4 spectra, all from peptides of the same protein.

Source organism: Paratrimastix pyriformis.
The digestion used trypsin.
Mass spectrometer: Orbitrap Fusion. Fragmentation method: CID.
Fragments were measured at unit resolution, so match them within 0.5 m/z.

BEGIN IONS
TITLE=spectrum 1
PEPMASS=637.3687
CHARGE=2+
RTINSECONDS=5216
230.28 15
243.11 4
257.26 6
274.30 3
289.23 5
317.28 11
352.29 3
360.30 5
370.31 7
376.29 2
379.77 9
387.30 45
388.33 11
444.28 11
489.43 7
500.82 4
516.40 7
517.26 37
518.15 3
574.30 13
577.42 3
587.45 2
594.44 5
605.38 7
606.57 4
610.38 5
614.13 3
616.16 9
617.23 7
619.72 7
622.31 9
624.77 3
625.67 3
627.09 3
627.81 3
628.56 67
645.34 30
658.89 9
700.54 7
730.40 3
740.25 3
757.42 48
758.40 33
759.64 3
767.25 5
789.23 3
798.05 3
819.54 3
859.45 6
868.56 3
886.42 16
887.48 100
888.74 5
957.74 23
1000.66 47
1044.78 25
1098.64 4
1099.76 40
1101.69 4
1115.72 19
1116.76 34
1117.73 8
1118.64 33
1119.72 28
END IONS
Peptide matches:
* [TMT6plex]-SAEGALELVR (confidence 0.99)
Ions assigned:
mz,ion
257.26,y2-NH3
274.30,y2
289.23,a1
317.28,b1
360.30,a2
387.30,y3
489.43,a3
516.40,y4
517.26,b3
518.15,b3 13C
574.30,b4
628.56,prec-H2O 2+
645.34,b5
700.54,y6
730.40,a6
757.42,y7
859.45,a7
868.56,y8-H2O
886.42,y8
887.48,b7
957.74,y9
1000.66,b8
1099.76,b9

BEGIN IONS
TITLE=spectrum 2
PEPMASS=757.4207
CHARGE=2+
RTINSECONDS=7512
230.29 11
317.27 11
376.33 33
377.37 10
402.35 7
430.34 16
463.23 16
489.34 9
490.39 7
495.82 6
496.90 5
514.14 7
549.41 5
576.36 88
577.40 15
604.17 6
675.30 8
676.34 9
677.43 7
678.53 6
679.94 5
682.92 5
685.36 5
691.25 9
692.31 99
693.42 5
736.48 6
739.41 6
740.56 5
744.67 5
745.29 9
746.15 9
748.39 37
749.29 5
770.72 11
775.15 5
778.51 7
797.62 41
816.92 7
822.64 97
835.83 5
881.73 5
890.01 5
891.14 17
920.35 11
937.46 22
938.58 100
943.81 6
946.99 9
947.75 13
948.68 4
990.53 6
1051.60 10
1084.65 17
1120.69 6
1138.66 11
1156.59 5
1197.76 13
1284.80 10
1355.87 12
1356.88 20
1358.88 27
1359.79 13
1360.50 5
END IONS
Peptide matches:
* [TMT6plex]-SLFDMDLSK[TMT6plex] (confidence 0.99)
Ions assigned:
mz,ion
317.27,b1
376.33,y1
377.37,y1 13C
402.35,a2
430.34,b2
463.23,y2
549.41,a3
576.36,y3
691.25,y4
692.31,b4
693.42,b4 13C
748.39,prec-H2O 2+
822.64,y5
920.35,b6-H2O or y6-NH3
937.46,y6
938.58,b6
1051.60,b7
1084.65,y7
1120.69,b8-H2O
1138.66,b8
1197.76,y8

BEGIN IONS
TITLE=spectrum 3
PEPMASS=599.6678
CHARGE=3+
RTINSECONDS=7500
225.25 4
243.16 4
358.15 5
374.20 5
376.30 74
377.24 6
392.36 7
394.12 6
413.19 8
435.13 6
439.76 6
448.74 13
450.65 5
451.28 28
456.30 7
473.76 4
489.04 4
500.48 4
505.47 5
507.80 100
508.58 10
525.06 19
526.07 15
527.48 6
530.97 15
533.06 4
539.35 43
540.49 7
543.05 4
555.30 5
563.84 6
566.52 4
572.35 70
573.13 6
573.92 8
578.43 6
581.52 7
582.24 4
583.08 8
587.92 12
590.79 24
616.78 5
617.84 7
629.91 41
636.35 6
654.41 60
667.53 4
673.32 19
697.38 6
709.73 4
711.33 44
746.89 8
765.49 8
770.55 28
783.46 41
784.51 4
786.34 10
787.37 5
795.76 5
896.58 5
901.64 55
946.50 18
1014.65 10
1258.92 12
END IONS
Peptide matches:
* [TMT6plex]-LIADQMLEDYK[TMT6plex] (confidence 0.99)
Ions assigned:
mz,ion
376.30,y1
377.24,y1 13C
392.36,y4 2+
448.74,y5 2+
451.28,b6 2+
456.30,b2
507.80,b7 2+
527.48,b3
539.35,y2
540.49,y2 13C
572.35,b8 2+
578.43,y7 2+
629.91,b9 2+
654.41,y3
711.33,b10 2+
765.49,y4-H2O
770.55,b5
783.46,y4
784.51,y4 13C
896.58,y5
901.64,b6
1014.65,b7

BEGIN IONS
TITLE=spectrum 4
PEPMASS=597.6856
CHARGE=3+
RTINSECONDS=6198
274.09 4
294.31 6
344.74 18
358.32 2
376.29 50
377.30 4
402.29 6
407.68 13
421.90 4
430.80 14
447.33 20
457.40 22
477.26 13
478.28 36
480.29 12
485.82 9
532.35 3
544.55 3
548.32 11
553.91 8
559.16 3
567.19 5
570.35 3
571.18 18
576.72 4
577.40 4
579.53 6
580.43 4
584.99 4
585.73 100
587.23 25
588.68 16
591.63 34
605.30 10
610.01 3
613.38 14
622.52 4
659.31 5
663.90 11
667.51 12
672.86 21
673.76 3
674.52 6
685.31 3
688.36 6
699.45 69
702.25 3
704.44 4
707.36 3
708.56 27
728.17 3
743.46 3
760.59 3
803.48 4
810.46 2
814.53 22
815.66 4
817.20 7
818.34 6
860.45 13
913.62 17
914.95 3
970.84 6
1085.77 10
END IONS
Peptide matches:
* [TMT6plex]-QPVLFVGDTGTAK[TMT6plex] (confidence 0.99)
Ions assigned:
mz,ion
376.29,y1
377.30,y1 13C
430.80,y7-H2O 2+
447.33,y2
457.40,b6 2+
480.29,y8-H2O 2+
485.82,b7 2+
548.32,y3
553.91,y9-H2O 2+
591.63,prec-H2O 3+
605.30,y4
613.38,b10-H2O 2+
622.52,b10 2+
663.90,b11-H2O 2+
667.51,b4
672.86,b11 2+
699.45,b12-H2O 2+
708.56,b12 2+ or y12-H2O 2+
803.48,y6-H2O
814.53,b5
815.66,b5 13C
860.45,y7-H2O
913.62,b6
1085.77,b8

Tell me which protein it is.
Dynein-1-alpha heavy chain (PAPYR_6141, A0ABQ8UIC2).